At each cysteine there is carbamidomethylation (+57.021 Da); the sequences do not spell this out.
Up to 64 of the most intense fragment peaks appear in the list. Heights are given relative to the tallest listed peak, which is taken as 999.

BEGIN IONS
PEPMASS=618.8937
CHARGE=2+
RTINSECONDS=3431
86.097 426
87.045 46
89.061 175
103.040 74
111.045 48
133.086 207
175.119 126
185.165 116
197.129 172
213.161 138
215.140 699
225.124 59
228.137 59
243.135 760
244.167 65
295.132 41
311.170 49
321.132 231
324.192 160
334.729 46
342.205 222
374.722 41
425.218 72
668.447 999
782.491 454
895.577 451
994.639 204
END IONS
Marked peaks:
mz,ion
175.12,y1 +R
668.45,y6
334.73,y6^2
782.49,y7 +N
895.58,y8 +L
994.64,y9 +V
243.14,b2 +EL
342.21,b3 +V
225.12,b2-H2O
324.19,b3-H2O
215.14,a2
185.17,LV-CO internal
197.13,PV internal
213.16,LV internal
228.14,LN internal
311.17,NPV internal
86.10,Imm-L/I
Best candidate: ELVLNPVIIAR
Reliability: almost certain
Theoretical neutral mass: 1235.7602 Da
Error: +10.3 ppm
Backbone bonds with an ion: 5 of 10
From protein: Actin-related protein 2/3 complex subunit 4 (arcD, O96625)
Residues: 45-55

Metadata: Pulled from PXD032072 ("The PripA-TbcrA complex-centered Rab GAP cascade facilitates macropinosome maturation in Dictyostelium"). Organism: Dictyostelium discoideum. The study identifies the PripA-TbcrA complex acting as a Rab GAP cascade during macropinosome maturation in Dictyostelium. Proteins bound to PripA-GFP were pulled down with anti-GFP beads, separated by SDS-PAGE, and each lane was cut into three slices for LC-MS/MS. Digestion was done with trypsin. Fragmentation was carried out by HCD, with Q Exactive as the instrument.